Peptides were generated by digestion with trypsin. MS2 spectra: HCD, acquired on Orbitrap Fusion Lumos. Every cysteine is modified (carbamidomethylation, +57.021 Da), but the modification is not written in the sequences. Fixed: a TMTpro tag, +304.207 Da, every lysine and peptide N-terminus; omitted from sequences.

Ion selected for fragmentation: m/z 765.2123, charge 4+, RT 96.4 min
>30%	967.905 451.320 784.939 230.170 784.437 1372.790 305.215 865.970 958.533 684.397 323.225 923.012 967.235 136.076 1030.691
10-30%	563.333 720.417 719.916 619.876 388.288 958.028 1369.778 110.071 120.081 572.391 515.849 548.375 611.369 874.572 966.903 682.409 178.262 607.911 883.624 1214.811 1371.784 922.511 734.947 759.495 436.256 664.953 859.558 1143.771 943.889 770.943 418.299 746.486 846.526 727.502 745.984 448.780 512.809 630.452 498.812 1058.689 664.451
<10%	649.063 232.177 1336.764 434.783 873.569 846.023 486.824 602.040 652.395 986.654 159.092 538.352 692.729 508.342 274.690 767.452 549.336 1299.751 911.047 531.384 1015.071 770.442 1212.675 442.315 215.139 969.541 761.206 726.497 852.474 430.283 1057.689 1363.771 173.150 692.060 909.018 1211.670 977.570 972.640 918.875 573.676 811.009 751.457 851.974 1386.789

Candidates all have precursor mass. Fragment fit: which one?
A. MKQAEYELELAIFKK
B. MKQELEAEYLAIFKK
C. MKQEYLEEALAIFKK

Result: B, MKQELEAEYLAIFKK. A count of matched b and y ions gives 16 for A, 23 for B and 17 for C.

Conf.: very strong
What each peak is: {"imm F": 120.081, "imm Y": 136.076, "whole tag": 305.215, "b2++": 434.783, "b1": 436.256, "y2++": 442.315, "y1": 451.320, "b3++": 498.812, "y3++": 515.849, "b4++": 563.333, "y4++": 572.391, "y5++": 607.911, "b5++": 619.876, "y6++": 664.451, "y6++ 13C": 664.953, "b6++": 684.397, "b7++": 719.916, "b7++ 13C": 720.417, "y7++": 745.984, "y7++ 13C": 746.486, "b8++": 784.437, "b8++ 13C": 784.939, "y9++": 846.023, "y9++ 13C": 846.526, "b9++": 865.970, "y2": 883.624, "b10++": 922.511, "b11++": 958.028, "b11++ 13C": 958.533, "y3": 1030.691, "y4": 1143.771, "y5": 1214.811}
Likely interfering peptide: LVLTGAIQVADQVSSGK, 3+, precursor 765.46. Ions: y2 508.342, b3 630.452, y4 682.409, b6 859.558, b7 972.640